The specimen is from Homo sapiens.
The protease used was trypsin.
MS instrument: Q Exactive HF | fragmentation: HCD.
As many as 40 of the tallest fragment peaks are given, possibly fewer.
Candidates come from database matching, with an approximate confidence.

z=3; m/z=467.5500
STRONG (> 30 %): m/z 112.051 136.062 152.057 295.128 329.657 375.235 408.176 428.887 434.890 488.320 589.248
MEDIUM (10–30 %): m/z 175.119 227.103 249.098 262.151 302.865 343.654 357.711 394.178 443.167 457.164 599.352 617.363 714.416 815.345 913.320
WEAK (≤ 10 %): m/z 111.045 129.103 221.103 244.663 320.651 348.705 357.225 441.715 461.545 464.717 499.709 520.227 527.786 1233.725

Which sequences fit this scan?
(pyro)-QHRDS(ph)PEILSR (confident, 99%)

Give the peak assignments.
y1+ 175.119, a2+ 221.103, int PE 227.103, y4++ 244.663, b2+ 249.098, y2+ 262.151, b5-H3PO4++ 295.128, b6-H3PO4++ 343.654, y6-H2O++ 348.705, y3-H2O+ 357.225, y6++ 357.711, y3+ 375.235, b7-H3PO4++ 408.176, precursor-H3PO4+++ 434.890, b7++ 457.164, precursor-H2O+++ 461.545, b8-H3PO4++ 464.717, y4+ 488.320, b4+ 520.227, y9-H3PO4++ 527.786, b5-H3PO4+ 589.248, y5-H2O+ 599.352, y5+ 617.363, y6+ 714.416, b7-H3PO4+ 815.345, b7+ 913.320

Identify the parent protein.
Alsin (ALS2, Q96Q42), residues 1331 to 1341.